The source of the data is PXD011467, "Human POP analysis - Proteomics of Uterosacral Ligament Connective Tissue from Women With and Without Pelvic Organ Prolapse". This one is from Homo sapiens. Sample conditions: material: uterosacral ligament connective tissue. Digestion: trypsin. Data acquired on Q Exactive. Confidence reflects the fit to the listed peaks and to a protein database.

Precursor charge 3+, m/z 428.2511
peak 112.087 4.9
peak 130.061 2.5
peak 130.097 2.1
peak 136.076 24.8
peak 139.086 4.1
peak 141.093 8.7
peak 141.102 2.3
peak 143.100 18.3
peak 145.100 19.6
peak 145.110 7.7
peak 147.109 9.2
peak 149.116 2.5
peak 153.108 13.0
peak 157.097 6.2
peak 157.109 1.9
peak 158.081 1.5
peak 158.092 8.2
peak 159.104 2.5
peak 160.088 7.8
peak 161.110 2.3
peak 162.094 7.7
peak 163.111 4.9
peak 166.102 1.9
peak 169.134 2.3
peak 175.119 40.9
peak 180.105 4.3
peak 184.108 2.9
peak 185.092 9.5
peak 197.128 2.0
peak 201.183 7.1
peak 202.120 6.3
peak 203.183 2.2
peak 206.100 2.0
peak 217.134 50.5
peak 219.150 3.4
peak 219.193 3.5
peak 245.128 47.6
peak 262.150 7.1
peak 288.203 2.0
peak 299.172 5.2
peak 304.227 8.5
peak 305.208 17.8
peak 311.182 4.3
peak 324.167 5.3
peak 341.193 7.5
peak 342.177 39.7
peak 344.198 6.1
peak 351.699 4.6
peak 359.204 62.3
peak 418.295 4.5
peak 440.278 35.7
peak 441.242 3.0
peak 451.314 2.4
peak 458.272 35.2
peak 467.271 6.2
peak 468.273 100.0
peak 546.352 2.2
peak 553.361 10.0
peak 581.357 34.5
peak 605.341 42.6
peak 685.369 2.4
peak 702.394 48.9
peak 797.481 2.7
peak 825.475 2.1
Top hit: (itraq8)-YLPFVPSR
Certainty: very high, 99%
Modified residues: an iTRAQ 8-plex tag on the N-terminus | Theoretical neutral mass: 1281.7388 Da | Precursor mass error: -5.7 ppm | Share of listed intensity explained: 70% | Protein: Fibromodulin (FMOD, Q06828) | Location: 99-106 | Observed mass: 1281.731 Da
Ions assigned: immonium R-NH3 112.087, immonium Y 136.076, int. PS-CO 157.097, y1-H2O 157.109, y1-NH3 158.092, int. VP-CO 169.134, y1 175.119, y3²⁺ 180.105, int. PS 185.092, int. VP 197.128, y2-NH3 245.128, y2 262.150, y3-H2O 341.193, y3-NH3 342.177, int. PFV 344.198, y6²⁺ 351.699, y3 359.204, a1 440.278, y4-NH3 441.242, y4 458.272, b1 468.273, a2 553.361, b2 581.357, y5 605.341, y6-NH3 685.369, y6 702.394, a4 797.481, b4 825.475